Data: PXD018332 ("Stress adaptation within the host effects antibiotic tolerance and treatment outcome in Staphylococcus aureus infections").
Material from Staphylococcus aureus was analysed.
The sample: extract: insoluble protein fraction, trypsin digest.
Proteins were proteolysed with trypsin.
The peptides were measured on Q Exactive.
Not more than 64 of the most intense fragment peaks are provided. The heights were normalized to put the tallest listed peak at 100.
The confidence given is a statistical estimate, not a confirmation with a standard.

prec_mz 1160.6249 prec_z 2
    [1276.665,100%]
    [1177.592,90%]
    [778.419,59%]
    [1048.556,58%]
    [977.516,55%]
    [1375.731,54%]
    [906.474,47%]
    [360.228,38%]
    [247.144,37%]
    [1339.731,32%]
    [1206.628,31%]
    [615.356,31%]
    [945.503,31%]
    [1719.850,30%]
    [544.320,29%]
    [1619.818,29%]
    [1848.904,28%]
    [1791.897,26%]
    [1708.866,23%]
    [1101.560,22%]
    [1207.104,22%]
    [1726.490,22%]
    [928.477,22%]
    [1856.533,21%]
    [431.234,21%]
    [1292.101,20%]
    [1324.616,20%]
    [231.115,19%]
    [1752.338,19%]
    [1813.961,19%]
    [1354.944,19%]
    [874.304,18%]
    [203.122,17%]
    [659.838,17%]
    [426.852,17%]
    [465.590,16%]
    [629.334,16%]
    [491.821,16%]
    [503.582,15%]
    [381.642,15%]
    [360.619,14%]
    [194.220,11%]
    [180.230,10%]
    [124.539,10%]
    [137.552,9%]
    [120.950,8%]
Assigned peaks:
- 431.234: y3 +QQR
- 544.320: y4 +L
- 615.356: y5 +A
- 778.419: y6 +Y
- 906.474: y7 +Q
- 977.516: y8 +A
- 1048.556: y9 +A
- 1177.592: y10 +E
- 1276.665: y11 +V
- 1375.731: y12 +V
- 1719.850: y15 +TNE
- 247.144: b2 +VF
- 360.228: b3 +L
- 945.503: b9
- 928.477: b9-NH3
Possible sequences:
1) VFLLGATNEVVEAAQYALQQR 90%
Modifications: none
Molecular formula: C104H166N28O32
Calculated monoisotopic mass: 2319.2223 Da
Share of listed intensity explained: 55%
Bonds covered: 13 of 20
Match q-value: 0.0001
Precursor neutral mass: 2319.235 Da
Stretches of unproven order: V1-F2, L4-A6, T7-E9, Q19-R21